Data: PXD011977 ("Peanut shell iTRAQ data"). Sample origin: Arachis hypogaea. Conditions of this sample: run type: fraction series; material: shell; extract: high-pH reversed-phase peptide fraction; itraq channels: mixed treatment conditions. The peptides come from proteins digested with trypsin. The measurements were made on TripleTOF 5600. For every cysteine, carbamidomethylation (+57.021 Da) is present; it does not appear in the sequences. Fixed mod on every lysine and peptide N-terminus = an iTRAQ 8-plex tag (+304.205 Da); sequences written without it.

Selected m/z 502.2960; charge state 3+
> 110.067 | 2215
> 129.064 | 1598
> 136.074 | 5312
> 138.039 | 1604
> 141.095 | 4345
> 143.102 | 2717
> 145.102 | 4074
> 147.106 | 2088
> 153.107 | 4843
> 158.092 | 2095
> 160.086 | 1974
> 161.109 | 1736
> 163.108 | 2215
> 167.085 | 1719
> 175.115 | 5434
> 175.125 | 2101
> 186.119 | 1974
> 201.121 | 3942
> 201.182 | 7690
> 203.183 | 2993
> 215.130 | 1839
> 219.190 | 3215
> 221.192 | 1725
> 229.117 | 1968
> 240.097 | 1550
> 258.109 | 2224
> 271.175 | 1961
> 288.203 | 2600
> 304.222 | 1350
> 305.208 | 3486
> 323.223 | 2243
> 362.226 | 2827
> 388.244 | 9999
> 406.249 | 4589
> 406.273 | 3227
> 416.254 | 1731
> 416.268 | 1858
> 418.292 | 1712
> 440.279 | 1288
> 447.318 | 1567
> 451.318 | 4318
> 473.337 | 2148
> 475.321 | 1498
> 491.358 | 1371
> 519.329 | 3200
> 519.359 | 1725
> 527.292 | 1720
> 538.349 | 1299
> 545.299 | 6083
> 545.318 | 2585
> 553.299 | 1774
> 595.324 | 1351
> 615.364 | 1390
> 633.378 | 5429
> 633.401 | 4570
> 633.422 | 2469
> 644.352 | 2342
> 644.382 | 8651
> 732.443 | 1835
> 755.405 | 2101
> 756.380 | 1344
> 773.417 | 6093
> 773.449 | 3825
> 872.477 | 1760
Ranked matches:
  TLNVEVEQLR: 99%
Molecular formula: C58[13C]7H113N18[15N]O21
Calculated monoisotopic mass: 1503.8564 Da
Explained intensity: 26%
Stretches of unproven order: T1-N3, L9-R10
Assignments:
| m/z | ion |
|---|---|
| 644.382 | y5 |
| 773.417 | y6 |
| 545.299 | y4 |
| 633.378 | b3 |
| 305.208 | cleaved tag |
| 288.203 | y2 |
| 755.405 | y6-H2O |
| 158.092 | y1-NH3 |
| 271.175 | y2-NH3 |
| 416.268 | y3 |
| 732.443 | b4 |
| 872.477 | y7 |
| 527.292 | y4-H2O |
| 491.358 | a2 |
| 756.380 | y6-NH3 |